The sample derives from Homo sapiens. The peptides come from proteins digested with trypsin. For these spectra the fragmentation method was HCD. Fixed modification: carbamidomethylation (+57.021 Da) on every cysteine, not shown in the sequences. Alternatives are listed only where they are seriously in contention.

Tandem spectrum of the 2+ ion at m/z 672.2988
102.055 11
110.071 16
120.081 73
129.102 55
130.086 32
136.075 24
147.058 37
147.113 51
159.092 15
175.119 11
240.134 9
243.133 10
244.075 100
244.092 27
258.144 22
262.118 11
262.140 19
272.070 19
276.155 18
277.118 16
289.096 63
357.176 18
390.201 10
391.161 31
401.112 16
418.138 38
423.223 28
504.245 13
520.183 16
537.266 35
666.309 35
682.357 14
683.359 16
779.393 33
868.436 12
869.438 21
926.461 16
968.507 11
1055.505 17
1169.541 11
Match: [Carbamyl]-MNEFLENFEK - confident, 99%
Modifications: carbamylation on the N-terminus
Chemical formula: C59H86N14O20S
Calculated monoisotopic mass: 1342.5864 Da
Explained intensity: 72%
Measured neutral mass: 1342.583 Da
Residues the ladder does not order: none
Identified fragments: y1 = 147.11 | y2 = 276.16 | y3 = 423.22 | y4 = 537.27 | y5 = 666.31 | y6 = 779.39 | y6 2+ = 390.20 | y7 = 926.46 | y8 = 1055.51 | y9 = 1169.54 | b2 = 289.10 | b3 = 418.14 | y1-H2O = 129.10 | y1-NH3 = 130.09 | y2-H2O = 258.14 | b2-NH3 = 272.07 | b3-NH3 = 401.11 | a1 = 147.06 | internal-LE = 243.13 | internal-NE = 244.09 | internal-NF = 262.12 | internal-EF = 277.12 | internal-LEN = 357.18 | internal-NEF = 391.16 | internal-NEFL = 504.25 | immonium E = 102.06 | immonium F = 120.08